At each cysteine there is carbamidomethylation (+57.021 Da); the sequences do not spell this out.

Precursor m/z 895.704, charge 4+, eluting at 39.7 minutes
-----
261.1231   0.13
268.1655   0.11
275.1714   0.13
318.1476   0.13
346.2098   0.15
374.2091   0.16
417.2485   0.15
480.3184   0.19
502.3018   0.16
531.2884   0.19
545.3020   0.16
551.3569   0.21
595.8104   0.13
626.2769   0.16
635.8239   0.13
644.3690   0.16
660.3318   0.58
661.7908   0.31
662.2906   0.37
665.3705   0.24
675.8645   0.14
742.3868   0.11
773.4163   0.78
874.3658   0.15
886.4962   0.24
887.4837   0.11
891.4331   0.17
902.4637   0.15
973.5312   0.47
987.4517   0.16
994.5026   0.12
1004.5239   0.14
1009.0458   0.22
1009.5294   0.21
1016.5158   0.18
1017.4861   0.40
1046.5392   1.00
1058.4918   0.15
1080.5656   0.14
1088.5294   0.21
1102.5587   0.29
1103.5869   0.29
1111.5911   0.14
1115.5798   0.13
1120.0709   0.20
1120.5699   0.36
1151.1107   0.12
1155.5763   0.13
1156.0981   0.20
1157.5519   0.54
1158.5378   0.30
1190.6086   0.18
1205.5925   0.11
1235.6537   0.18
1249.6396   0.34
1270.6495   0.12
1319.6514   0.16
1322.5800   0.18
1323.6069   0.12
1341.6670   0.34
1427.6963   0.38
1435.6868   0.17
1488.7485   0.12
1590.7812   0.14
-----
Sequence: LGLPVASTCEELAFPYLKYPELADELDQAAQK
Est. probability: 0.99
Taxon: Myxococcus xanthus; Residues whose order the peaks leave open: L1-V5, S7-E11, P15-K18, P20-L22, Q31-K32
Explained peaks: 275.1714 is y2, 346.2098 is y3, 417.2485 is y4, 545.3020 is y5, 660.3318 is y6, 773.4163 is y7, 902.4637 is y8, 1017.4861 is y9, 1088.5294 is y10, 1427.6963 is y13, 1590.7812 is y14, 1046.5392 is y18^2, 1120.0709 is y19^2, 1155.5763 is y20^2, 480.3184 is b5, 551.3569 is b6, 1157.5519 is b11, 1270.6495 is b12, 1341.6670 is b13, 1488.7485 is b14, 891.4331 is p-NH3^4, 261.1231 is int(PY), 268.1655 is int(GLP), 374.2091 is int(PYL), 502.3018 is int(PYLK), 665.3705 is int(PYLKY), 1120.5699 is y19^2 iso1

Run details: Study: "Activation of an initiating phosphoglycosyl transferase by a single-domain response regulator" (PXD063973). Sample source (organism): Myxococcus xanthus DK 1622. Digestion of the proteins employed trypsin. The instrument was Orbitrap Exploris 480, and the fragmentation method was HCD.